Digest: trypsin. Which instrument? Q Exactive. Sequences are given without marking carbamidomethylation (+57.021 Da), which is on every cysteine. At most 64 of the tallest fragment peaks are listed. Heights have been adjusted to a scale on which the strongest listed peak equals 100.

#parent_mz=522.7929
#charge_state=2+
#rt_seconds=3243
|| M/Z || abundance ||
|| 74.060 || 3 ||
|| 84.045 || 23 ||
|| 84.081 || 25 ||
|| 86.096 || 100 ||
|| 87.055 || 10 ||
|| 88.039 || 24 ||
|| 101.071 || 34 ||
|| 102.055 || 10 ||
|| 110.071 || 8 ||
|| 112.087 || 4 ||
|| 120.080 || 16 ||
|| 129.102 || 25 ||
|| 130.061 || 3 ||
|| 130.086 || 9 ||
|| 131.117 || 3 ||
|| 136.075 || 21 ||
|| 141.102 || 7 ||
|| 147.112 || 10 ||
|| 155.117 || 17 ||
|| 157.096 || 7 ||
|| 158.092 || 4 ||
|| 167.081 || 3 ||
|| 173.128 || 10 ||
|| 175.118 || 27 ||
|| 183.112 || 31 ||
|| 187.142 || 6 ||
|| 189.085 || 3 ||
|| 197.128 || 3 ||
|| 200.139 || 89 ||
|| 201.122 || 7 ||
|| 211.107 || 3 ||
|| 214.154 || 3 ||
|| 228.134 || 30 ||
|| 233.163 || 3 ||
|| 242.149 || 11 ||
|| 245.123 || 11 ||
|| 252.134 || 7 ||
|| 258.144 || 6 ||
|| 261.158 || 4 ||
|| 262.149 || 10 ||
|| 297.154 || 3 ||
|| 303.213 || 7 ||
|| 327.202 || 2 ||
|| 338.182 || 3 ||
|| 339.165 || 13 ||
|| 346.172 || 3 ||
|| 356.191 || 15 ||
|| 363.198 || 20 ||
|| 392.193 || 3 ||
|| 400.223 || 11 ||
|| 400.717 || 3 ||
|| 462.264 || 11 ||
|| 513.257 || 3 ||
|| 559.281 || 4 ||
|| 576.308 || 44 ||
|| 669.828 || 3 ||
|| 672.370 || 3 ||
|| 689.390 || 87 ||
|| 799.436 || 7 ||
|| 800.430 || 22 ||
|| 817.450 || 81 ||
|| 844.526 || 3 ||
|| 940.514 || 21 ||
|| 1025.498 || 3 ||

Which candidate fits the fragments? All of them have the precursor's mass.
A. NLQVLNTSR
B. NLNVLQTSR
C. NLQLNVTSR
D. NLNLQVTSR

C: NLQLNVTSR.

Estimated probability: 99%
Assigned peaks: 86.096 = Imm-L/I, 200.139 = a(2), 689.390 = y(6), 817.450 = y(7), 576.308 = y(5), 101.071 = Imm-Q, 183.112 = int. VT-H2O, 228.134 = b(2), 175.118 = y(1), 84.045 = Imm-Q-NH3, 800.430 = y(7)-NH3, 363.198 = y(3), 356.191 = b(3), 339.165 = b(3)-NH3, 242.149 = int. LQ, 400.223 = y(7)-H2O(2+), 462.264 = y(4), 245.123 = y(2)-NH3, 87.055 = a(1), 262.149 = y(2), 173.128 = int. VT-CO, 799.436 = y(7)-H2O, 201.122 = int. VT, 559.281 = y(5)-NH3, 158.092 = y(1)-NH3, 112.087 = Imm-R-NH3, 346.172 = y(3)-NH3, 400.717 = y(7)-NH3(2+), 211.107 = b(2)-NH3, 189.085 = int. TS, 672.370 = y(6)-NH3, 338.182 = b(3)-H2O, 214.154 = int. LQ-CO, 74.060 = Imm-T, 327.202 = int. LNV